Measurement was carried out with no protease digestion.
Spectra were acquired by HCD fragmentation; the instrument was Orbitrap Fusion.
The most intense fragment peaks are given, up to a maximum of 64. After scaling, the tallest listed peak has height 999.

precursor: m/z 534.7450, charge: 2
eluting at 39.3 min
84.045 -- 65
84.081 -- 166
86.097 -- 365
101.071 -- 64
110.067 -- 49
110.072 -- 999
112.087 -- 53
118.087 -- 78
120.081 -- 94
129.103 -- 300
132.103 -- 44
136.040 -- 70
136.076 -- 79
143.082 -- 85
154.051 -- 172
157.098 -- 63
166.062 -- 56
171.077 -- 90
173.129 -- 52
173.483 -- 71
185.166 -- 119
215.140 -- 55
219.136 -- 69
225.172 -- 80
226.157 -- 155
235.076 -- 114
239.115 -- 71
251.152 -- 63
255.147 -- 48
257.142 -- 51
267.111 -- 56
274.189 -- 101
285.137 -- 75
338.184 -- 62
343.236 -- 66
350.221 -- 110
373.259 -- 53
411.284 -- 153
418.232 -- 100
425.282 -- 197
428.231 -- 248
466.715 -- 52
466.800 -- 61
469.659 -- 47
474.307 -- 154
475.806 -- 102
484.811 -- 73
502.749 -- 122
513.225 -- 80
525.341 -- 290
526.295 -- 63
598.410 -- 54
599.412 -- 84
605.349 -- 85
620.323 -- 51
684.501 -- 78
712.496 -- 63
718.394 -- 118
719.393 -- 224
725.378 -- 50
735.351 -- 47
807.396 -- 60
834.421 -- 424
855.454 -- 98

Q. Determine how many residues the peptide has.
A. The peptide has 9 residues.

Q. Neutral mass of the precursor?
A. In daltons, 1067.475, from (m/z − 1.00728) × 2.

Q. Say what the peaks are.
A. imm. R-NH3 (112.087), y1 (118.087), b2-CH4SO (171.077), b2 (235.076), y2 (274.189), y3 (373.259), y4 (474.307), p-CH4SO^2 (502.749), y5 (605.349), y6 (719.393), y7 (834.421)

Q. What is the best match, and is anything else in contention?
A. SM(ox)DNMTVRV
Estimated probability: 99%
Close rivals: nothing close

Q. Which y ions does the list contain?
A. y1, y2, y3, y4, y5, y6 and y7.

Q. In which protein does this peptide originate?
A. Adrenodoxin, mitochondrial (FDX1, P10109), residues 159 to 167.

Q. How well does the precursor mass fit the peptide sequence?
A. Taking 534.7443 as the calculated m/z, the error equals +1.4 ppm.